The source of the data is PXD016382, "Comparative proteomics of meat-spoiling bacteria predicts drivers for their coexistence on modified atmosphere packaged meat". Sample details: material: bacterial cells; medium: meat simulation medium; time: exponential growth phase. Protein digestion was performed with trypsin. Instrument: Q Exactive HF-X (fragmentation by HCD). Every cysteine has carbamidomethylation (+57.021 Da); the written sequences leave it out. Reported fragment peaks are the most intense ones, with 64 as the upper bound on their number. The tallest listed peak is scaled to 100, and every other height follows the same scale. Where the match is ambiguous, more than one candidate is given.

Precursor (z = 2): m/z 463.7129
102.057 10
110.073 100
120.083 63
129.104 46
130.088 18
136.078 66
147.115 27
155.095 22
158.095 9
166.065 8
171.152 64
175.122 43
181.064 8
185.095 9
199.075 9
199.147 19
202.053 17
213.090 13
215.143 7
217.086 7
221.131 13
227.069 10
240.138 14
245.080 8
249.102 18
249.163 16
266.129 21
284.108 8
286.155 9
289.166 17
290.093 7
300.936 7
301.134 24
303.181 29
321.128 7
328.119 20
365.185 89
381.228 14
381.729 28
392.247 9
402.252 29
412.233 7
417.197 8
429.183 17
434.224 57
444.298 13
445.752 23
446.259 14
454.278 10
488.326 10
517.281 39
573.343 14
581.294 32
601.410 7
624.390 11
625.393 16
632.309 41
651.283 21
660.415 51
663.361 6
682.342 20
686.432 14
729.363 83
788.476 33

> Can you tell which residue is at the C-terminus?
R, arginine.

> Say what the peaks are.
Imm-F 120.083 | y3+ 434.224 | y1+ 175.122 | y4+ 581.294 | y2+ 303.181 | y5+ 682.342 | b3-H2O+ 328.119 | a1+ 102.057 | b2-H2O+ 227.069 | y2-NH3+ 286.155 | y1-NH3+ 158.095 | y3-NH3+ 417.197 | b2+ 245.080 | a2+ 217.086

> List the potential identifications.
EDTFMQR
Match confidence: almost certain, 99%

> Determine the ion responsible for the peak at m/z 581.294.
At m/z 581.294 the ion is y4+, which denotes the last 4 residues (FMQR), charge 1+.

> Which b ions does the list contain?
b2.

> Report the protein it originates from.
Component of an iron-sulfur oxidase (lutB, A0A1D2KNF7, Brochothrix thermosphacta), residues 19 to 25.